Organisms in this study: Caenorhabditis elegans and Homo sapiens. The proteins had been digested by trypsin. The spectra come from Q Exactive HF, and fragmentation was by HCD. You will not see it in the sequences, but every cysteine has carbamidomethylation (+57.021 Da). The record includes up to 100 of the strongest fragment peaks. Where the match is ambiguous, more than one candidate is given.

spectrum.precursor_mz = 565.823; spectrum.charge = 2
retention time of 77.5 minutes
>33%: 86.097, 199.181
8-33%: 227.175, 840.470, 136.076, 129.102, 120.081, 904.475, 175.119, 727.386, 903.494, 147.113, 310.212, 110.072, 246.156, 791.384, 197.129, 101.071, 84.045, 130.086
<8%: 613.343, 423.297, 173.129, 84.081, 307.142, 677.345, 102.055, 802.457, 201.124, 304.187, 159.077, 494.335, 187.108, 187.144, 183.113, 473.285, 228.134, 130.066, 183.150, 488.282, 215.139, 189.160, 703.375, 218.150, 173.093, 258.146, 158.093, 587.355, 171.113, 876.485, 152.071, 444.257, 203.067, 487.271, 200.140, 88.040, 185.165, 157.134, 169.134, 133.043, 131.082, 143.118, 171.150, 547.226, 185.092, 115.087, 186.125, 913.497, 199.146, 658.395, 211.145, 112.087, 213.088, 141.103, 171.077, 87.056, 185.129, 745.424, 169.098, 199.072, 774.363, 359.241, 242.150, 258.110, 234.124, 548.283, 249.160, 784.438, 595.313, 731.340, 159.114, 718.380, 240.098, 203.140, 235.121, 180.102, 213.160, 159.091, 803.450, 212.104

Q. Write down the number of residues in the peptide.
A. 10 amino acid residues.

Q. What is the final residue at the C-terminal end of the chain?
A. Residue: arginine (R).

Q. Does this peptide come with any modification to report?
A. Yes, the peptide has oxidation on M6.

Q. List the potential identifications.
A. LILNGM[+15.9949]NIAR
How sure: 99%
Close rivals: none found

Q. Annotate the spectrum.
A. y1 +R = 175.119, y2 +A = 246.156, y3 +I = 359.241, y4 +N = 473.285, y6 +GM[+15.9949] = 677.345, y7 +N = 791.384, y8 +L = 904.475, b2 +LI = 227.175, y1-17 = 158.093, y6-64 = 613.343, y7-64 = 727.386, y7-17 = 774.363, y8-64 = 840.470, a2 = 199.181, internal-IA-28 = 157.134, internal-IA = 185.129, internal-LN-28 = 200.140, internal-LN = 228.134, L/I immonium = 86.097, N immonium = 87.056, R-17 immonium = 112.087

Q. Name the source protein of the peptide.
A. Pyruvate kinase (pyk-1, B7WNA0, Caenorhabditis elegans), residues 450 to 459.

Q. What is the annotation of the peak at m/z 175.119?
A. You are looking at y1 at m/z 175.119, which corresponds to the last residue (R), charge 1+.